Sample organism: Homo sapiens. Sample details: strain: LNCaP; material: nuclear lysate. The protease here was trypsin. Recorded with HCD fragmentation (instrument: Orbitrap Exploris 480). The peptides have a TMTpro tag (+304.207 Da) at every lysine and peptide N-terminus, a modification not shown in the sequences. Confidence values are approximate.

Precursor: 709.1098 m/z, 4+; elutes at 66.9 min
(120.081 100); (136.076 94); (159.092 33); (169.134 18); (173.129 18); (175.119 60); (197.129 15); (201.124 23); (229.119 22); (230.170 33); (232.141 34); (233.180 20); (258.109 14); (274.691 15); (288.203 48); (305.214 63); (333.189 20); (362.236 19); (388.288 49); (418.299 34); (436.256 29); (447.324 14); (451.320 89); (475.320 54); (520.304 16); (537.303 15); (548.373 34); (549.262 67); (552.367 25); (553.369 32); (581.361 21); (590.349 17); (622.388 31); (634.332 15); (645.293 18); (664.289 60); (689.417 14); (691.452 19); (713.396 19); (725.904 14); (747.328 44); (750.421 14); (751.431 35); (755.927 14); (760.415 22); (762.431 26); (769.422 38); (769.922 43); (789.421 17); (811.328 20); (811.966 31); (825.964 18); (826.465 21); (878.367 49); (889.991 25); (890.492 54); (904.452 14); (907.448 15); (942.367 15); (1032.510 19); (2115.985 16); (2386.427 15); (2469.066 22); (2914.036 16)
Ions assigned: 120.081 -> imm(F); 175.119 -> y1+; 232.141 -> y2+; 305.214 -> tag ion; 333.189 -> y3+; 362.236 -> b1+; 447.324 -> a2+; 475.320 -> b2+; 549.262 -> y5+; 622.388 -> b3+; 664.289 -> y6+; 725.904 -> b10++; 747.328 -> y7-CH4SO+; 751.431 -> b4+; 760.415 -> b11-H2O++; 769.422 -> b11++; 769.922 -> b11++ iso1; 811.328 -> y7+; 825.964 -> b12++; 826.465 -> b12++ iso1; 878.367 -> y8-CH4SO+; 889.991 -> b13++; 942.367 -> y8+
Sequences that fit: {"GIFEPFGRIESIQLMM[Oxidation]DSETGR": "moderate", "GIFEPFGRIESIQLM[Oxidation]MDSETGR": "very weak"}
The site of the modification is ambiguous.
Source protein: RNA-binding protein 39 (RBM39, Q14498)
Position in protein: 268-289
Taxon: Homo sapiens
Precursor neutral mass: 2832.410 Da